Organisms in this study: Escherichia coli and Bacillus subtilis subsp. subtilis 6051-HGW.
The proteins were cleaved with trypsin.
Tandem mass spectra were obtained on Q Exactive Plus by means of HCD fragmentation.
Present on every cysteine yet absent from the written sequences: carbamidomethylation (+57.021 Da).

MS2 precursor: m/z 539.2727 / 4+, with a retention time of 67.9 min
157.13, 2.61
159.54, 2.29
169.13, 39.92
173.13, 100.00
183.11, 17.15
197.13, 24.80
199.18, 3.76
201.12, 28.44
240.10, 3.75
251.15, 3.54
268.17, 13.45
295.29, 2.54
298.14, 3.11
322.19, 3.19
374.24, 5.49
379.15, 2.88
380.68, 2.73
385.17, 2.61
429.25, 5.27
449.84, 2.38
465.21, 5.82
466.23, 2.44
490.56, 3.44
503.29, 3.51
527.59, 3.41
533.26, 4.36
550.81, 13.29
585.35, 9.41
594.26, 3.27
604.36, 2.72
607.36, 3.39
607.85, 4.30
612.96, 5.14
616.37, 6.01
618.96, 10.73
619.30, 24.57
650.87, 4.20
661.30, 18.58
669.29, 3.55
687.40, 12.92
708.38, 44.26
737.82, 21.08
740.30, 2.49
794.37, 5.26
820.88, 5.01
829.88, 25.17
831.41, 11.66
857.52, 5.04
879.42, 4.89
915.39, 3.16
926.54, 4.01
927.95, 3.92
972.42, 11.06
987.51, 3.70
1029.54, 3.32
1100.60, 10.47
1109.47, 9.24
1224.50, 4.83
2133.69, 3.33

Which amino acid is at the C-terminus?
K, that is, lysine.

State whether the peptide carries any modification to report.
No reportable modification.

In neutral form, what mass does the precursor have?
Take the m/z, subtract 1.00728, multiply what remains by 4, and you get 2153.062 Da.

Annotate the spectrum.
y4 = 465.21 | y5 +E = 594.26 | y8 +SSF = 915.39 | y9 +G = 972.42 | y10 +H = 1109.47 | y11 +D = 1224.50 | y12(2+) +L = 669.29 | y13(2+) +H = 737.82 | y14(2+) +I = 794.37 | y15(2+) +A = 829.88 | y16(2+) +V = 879.42 | y17(2+) +P = 927.95 | y17(3+) = 618.96 | b2 +VT = 201.12 | y15-H2O(2+) = 820.88 | b2-H2O = 183.11 | a2 = 173.13 | internal-VP-CO = 169.13 | internal-VP = 197.13 | internal-IH = 251.15 | internal-PVA = 268.17 | internal-AIH = 322.19

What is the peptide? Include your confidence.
{"VTVPVAIHLDHGSSFESCAK": "very high, 99%"}
Probable second peptide in the scan: KGM(ox)EQAVAVAIENLK (3+), giving y3 = 374.24 | y4 = 503.29 | y5 = 616.37 | b6 = 661.30 | y6 = 687.40 | b8 = 831.41